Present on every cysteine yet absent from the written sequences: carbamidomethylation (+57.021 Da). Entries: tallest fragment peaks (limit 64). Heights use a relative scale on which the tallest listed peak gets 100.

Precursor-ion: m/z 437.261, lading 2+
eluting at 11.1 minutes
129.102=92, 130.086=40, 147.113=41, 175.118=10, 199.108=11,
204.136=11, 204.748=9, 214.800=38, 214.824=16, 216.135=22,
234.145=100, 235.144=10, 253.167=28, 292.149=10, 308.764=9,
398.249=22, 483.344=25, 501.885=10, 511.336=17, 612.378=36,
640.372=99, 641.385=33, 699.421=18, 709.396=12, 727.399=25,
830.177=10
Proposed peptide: IRQIESK, 0.98
PTMs: none; Molecular formula: C37H68N12O12; Monoisotopic mass: 872.5080 Da; Intensity explained: 71%; Protein match: RNA polymerase sigma factor SigA (sigA, P9WGI1); Species: Mycobacterium tuberculosis; Observed mass: 872.507 Da
Annotation:
- y1, 147.113
- y2, 234.145
- b3, 398.249
- b4, 511.336
- b5, 640.372
- b6, 727.399
- y1-H2O, 129.102
- y1-NH3, 130.086
- y2-H2O, 216.135
- b2-NH3, 253.167
- b6-H2O, 709.396
- a5, 612.378

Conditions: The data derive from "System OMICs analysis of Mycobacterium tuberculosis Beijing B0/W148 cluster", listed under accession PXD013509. Sampled organism(s): Mycobacterium tuberculosis. Conditions of this sample: material: cells; medium: Middlebrook 7H9 with OADC; extract: whole-cell lysate, in-gel trypsin digest. The proteins underwent trypsin digestion. Data acquired on Q Exactive.